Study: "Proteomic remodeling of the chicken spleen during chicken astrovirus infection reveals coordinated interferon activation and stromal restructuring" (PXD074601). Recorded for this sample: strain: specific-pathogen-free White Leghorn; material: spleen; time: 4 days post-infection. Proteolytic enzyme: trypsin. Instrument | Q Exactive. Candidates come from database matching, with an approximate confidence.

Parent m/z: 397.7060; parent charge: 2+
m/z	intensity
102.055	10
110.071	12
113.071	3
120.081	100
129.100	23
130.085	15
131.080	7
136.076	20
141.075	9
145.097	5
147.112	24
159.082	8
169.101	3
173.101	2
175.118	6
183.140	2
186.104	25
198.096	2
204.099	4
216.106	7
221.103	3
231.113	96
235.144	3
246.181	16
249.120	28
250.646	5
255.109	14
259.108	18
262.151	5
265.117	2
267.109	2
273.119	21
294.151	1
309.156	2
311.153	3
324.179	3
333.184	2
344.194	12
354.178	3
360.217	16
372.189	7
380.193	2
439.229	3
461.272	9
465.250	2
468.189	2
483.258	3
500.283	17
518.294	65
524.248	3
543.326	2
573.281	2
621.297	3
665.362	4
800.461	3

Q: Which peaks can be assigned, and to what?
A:
ion	m/z
a(1)+	102.055
immonium F	120.081
y(1)-NH3+	130.085
y(1)+	147.112
y(2)+	246.181
a(2)+	249.120
y(5)-H2O++	250.646
internal-GTN-H2O	255.109
b(2)-H2O+	259.108
internal-GTN	273.119
y(6)-H2O++	324.179
y(6)++	333.184
internal-GTNV	372.189
y(4)+	461.272
y(5)-H2O+	500.283
y(5)+	518.294
y(6)+	665.362

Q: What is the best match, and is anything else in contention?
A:
* EFGTNVK | almost certain, 99%

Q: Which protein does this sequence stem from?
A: Endoplasmin (HSP90B1, P08110), residues 486 to 492 (not unique: other genes encoding it, 2).

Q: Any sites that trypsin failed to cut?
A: The peptide contains none.

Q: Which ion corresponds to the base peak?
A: The peak at m/z 120.081 is the ion immonium F, which here means the immonium ion of phenylalanine.

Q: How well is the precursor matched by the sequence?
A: Calculated m/z 397.7058 implies an error of +0.5 ppm.